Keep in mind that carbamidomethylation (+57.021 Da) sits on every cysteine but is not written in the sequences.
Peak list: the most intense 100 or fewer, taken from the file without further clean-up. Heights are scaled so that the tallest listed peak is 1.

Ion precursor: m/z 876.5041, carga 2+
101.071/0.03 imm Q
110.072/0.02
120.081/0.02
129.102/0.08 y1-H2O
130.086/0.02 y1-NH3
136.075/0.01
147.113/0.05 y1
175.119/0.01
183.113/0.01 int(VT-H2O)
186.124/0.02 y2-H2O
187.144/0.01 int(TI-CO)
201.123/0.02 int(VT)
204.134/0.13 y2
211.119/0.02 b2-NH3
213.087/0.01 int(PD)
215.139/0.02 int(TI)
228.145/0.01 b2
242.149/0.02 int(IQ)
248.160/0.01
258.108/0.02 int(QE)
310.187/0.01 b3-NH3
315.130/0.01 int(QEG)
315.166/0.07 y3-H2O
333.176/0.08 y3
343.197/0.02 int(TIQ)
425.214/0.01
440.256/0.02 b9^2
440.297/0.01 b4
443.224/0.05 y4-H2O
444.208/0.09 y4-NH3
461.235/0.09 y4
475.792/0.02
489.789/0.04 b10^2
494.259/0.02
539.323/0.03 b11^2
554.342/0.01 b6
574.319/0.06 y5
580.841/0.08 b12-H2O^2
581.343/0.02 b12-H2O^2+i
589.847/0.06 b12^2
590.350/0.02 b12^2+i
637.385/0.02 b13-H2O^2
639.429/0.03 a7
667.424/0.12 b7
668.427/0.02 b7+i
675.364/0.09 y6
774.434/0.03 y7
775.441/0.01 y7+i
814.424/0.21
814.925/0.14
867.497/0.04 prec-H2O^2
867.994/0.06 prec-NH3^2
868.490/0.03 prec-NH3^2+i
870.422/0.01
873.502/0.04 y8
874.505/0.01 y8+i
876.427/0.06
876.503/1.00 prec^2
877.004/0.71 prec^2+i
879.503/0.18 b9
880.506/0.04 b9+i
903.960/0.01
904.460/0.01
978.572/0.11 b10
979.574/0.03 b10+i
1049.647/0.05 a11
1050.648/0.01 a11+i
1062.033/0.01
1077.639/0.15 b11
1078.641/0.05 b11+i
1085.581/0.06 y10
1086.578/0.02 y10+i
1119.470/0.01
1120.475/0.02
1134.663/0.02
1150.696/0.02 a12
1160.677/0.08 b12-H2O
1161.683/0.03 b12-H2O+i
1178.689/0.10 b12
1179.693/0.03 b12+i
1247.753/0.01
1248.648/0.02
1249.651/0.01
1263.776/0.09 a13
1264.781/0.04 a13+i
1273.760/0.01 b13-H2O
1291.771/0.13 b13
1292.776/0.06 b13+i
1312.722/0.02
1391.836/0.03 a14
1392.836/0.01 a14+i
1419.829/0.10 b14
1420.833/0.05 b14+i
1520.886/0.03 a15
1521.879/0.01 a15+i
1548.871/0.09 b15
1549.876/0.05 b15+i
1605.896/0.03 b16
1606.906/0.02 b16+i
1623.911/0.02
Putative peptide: ARVLGGLPDVVTIQEGK, probability 99%
Mods: none
Formula: C77H134N22O24
Precursor mass error: -0.3 ppm
Matched intensity: 88%
Bond coverage: 12 of 16
Protein: Myomesin-1 (MYOM1, P52179)
Observed mass: 1750.994 Da

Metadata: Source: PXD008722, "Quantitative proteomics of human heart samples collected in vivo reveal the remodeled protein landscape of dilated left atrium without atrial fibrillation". Derived from Homo sapiens. Experimental condition: material: right atrium biopsy; clinical group: mitral valve regurgitation; fraction: 2. Proteolysis was carried out with trypsin. Recorded with HCD fragmentation (instrument: Q Exactive).